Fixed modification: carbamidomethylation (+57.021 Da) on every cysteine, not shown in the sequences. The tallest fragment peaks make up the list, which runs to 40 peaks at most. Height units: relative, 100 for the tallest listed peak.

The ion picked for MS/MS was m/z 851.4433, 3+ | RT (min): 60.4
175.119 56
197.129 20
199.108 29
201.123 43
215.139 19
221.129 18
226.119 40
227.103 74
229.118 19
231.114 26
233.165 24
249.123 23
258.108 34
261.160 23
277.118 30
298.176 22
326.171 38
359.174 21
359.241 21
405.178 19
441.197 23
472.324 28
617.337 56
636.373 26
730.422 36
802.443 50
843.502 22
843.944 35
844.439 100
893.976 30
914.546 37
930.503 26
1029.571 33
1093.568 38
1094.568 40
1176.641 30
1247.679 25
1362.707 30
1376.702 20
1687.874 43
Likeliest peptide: FTQEFIVPEVN(deam)AFDALLGEQKR
Conf.: 99%
Calculated monoisotopic mass: 2551.2959 Da; Precursor mass error: +4.8 ppm; Matched intensity: 72%; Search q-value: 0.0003
Peak annotations:
175.119: y1+
197.129: internal VP
199.108: internal PE-CO
201.123: internal EV-CO
221.129: a2+
227.103: internal PE
229.118: internal EV
231.114: b2-H2O+
233.165: internal FI-CO
249.123: b2+
258.108: internal QE
261.160: internal FI
277.118: internal EF
326.171: internal VPE
359.174: b3-H2O+
405.178: internal QEF
441.197: internal PEVN(deam)
617.337: y5+
730.422: y6+
843.502: y7+
844.439: y15++
893.976: y16++
914.546: y8+
1029.571: y9+
1176.641: y10+
1247.679: y11+
1362.707: y12+
1687.874: y15+

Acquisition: The sample material stems from Aliivibrio salmonicida LFI1238. Sample details: strain: LFI1238; medium: minimal medium with 1% beta-chitin as sole carbon source; time: mid-exponential phase. The proteins were cleaved with trypsin. Spectra were recorded on Q Exactive using HCD fragmentation.